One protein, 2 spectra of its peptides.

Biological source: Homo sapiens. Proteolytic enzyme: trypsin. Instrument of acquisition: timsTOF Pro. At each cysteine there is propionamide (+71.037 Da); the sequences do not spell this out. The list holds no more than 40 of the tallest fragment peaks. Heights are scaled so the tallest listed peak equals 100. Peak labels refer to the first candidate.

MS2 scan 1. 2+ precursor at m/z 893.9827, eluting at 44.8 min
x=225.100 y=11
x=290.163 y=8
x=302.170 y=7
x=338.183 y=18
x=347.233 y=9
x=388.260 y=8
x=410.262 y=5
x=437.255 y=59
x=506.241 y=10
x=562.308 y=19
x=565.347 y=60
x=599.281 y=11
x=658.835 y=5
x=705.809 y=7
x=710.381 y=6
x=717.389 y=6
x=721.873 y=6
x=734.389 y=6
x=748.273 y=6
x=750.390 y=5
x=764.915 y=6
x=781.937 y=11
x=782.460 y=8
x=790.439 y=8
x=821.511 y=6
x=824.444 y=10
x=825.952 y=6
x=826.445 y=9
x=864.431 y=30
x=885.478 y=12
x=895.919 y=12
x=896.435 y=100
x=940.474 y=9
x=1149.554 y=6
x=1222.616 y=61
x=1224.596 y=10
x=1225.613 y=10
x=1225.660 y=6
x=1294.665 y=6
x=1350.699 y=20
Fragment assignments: y3 +QLK 388.260; y4 +C 562.308; y6 +YV 824.444; y10 1222.616; y11 +K 1350.699; y13++ +LV 781.937; b2 +HS 225.100; b3 +L 338.183; b4 +V 437.255; b5 +K 565.347; b11 1225.660; precursor-NH3++ 885.478
Likeliest peptide: HSLVKPSVDYVCQLK
ID confidence: very high, 99%

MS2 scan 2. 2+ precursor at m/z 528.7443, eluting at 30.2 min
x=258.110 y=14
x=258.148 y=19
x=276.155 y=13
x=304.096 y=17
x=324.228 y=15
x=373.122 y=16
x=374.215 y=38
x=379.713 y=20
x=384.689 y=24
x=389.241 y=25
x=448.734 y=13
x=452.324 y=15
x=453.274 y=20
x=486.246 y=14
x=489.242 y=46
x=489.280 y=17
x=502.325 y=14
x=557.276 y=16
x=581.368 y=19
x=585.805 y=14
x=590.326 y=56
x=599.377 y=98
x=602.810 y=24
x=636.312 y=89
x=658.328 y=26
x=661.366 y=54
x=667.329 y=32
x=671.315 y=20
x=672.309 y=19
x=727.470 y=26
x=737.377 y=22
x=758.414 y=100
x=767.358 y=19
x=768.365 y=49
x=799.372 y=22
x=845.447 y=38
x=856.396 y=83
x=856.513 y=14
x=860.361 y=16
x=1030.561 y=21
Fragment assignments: y4 374.215; y5 +D 489.242; y6 +F 636.312; y7 +Y 799.372; y8 +G 856.396; b3 +AEG 258.110
Likeliest peptide: AEGYFDAAGR
ID confidence: very high, 99%

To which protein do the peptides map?
Glutathione S-transferase LANCL1 (LANCL1, O43813).

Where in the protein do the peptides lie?
AEGYFDAAGR (18-27), HSLVKPSVDYVCQLK (241-255).

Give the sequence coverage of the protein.
25 of its 399 residues (6%).